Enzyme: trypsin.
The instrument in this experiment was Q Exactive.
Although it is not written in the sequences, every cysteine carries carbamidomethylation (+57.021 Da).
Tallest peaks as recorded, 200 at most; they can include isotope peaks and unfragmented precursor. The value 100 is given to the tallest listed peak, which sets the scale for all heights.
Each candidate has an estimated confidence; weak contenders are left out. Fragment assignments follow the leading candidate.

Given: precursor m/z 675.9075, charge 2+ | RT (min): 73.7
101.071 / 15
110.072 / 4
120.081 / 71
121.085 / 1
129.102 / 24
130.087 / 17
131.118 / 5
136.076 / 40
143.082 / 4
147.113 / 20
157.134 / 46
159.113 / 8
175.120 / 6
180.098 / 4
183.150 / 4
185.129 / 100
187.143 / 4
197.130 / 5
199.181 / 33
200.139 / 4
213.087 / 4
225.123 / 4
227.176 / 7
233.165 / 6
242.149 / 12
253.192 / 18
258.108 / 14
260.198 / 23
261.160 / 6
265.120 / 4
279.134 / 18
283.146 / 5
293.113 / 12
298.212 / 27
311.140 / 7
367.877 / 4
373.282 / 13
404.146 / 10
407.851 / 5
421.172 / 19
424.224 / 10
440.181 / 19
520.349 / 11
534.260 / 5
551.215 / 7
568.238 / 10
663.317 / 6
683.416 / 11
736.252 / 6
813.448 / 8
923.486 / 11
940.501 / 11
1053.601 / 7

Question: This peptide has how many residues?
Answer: A total of 11 residues.

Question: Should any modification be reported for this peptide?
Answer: Negative.

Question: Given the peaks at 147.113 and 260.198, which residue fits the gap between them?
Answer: With a residue mass of 113.084, leucine or isoleucine (L/I) matches the gap of 113.085.

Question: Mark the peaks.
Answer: 101.07: Imm-Q, 120.08: Imm-F, 121.09: Imm-F iso1, 129.10: y1-H2O+, 130.09: y1-NH3+, 136.08: Imm-Y, 147.11: y1+, 157.13: a2+, 185.13: b2+, 199.18: internal LL-CO, 227.18: internal LL, 233.17: internal FI-CO, 242.15: internal LQ, 258.11: internal QE, 260.20: y2+, 261.16: internal FI, 265.12: internal EY-CO, 283.15: internal YF-CO, 293.11: internal EY, 298.21: b3+, 311.14: internal YF, 373.28: y3+, 421.17: internal QEY, 424.22: internal YFI, 440.18: internal EYF, 520.35: y4+, 534.26: internal LQEY, 568.24: internal QEYF, 683.42: y5+, 813.45: b7-H2O+, 923.49: y7-NH3+, 1053.60: y8+

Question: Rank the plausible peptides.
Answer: LALLQEYFILK (0.99)

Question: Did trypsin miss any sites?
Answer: Zero missed sites.

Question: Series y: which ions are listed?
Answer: y1, y2, y3, y4, y5 and y8.

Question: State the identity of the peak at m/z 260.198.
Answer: mz=260.198; ion=y2+; description=the last 2 residues (LK), charge 1+

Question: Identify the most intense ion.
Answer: What appears at m/z 185.129 is b2+, namely the first 2 residues (LA), charge 1+.